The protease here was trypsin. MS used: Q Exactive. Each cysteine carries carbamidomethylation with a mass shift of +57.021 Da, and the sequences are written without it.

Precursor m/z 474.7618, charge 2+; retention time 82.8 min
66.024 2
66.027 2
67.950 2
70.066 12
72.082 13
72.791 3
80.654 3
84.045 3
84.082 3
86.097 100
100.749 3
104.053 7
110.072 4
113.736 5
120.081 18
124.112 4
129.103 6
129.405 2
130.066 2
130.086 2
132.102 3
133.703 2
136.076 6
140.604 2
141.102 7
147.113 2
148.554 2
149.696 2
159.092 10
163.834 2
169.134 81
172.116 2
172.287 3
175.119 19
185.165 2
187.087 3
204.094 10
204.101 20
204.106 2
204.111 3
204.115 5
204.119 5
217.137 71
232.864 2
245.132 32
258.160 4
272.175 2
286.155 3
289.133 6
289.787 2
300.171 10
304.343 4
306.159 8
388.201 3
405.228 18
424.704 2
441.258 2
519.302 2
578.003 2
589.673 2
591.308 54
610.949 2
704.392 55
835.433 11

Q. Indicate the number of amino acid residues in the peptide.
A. Residues: 7.

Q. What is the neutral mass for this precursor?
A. 947.509 Da; that is (m/z − 1.00728) times 2.

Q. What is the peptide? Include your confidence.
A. LMIWVMR, probability 0.99

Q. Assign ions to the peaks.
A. y1 at 175.119, y2 at 306.159, y3 at 405.228, y4 at 591.308, y5 at 704.392, y6 at 835.433, b2 at 245.132, y2-NH3 at 289.133, y3-NH3 at 388.201, a2 at 217.137, WV-CO internal at 258.160, IW-CO internal at 272.175, WV internal at 286.155, IW internal at 300.171, V immonium at 72.082, L/I immonium at 86.097, M immonium at 104.053, W immonium at 159.092